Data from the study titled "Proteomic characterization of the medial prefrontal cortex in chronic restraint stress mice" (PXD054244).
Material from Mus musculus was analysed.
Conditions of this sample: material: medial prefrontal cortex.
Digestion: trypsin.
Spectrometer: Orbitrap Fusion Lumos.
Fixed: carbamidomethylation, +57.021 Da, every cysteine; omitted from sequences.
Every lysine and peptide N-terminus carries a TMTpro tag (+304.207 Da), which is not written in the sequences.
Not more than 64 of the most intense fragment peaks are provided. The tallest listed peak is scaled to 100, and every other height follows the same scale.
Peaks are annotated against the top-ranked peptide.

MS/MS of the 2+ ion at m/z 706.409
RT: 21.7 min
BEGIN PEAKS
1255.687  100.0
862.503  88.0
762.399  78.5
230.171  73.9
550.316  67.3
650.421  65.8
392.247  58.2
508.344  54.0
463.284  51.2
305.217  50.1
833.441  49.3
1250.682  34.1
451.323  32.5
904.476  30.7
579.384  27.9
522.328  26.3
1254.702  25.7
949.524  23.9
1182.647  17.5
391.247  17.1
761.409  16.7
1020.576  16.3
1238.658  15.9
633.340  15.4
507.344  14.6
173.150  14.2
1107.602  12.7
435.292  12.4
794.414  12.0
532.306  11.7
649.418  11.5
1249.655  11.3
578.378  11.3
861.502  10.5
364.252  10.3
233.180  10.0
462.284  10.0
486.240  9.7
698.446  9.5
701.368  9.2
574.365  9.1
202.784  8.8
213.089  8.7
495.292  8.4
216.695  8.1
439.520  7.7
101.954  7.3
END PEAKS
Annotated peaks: {"213.089": "internal PD", "305.217": "cleaved tag", "364.252": "a1", "392.247": "b1", "435.292": "a2", "451.323": "y1", "463.284": "b2", "508.344": "y2", "522.328": "a3", "532.306": "b3-H2O", "550.316": "b3", "579.384": "y3", "650.421": "y4", "762.399": "b5", "833.441": "b6", "862.503": "y6", "904.476": "b7", "949.524": "y7", "1020.576": "y8"}
Proposed peptide: SASPDAAGK (99%)
Theoretical neutral mass: 1410.7964 Da
Share of listed intensity explained: 60%
Backbone bonds with an ion: 7 of 8
Neutral mass: 1410.803 Da